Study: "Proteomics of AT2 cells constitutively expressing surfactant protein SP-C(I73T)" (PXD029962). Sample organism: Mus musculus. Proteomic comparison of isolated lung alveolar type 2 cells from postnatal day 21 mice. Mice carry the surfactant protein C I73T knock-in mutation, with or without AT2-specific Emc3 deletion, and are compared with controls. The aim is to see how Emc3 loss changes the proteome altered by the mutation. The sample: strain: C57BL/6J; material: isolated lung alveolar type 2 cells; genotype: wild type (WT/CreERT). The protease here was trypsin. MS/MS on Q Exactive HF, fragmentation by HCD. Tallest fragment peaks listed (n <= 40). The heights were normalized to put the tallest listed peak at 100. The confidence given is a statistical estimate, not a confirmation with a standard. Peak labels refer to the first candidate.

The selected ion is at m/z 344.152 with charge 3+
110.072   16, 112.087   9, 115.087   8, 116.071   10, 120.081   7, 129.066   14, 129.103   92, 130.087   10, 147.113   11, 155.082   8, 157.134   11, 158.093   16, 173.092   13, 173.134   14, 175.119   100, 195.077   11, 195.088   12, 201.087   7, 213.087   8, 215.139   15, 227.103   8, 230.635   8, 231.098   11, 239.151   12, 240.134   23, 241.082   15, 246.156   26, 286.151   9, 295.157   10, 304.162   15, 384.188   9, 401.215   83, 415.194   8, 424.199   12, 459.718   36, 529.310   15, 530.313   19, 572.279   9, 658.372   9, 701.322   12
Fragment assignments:
* 175.119 = y1 +R
* 246.156 = y2 +A
* 195.088 = b2 +GH
* 158.093 = y1-NH3
* 110.072 = imm(H)
* 112.087 = imm(R-NH3)
Proposed peptide: GHC[Carbamidomethyl]SVEDAR (highly likely, 90%)
Modified residues: carbamidomethylation on C3; Formula: C39H63N15O16S; Calculated mass: 1029.4298 Da; Neutral mass: 1029.434 Da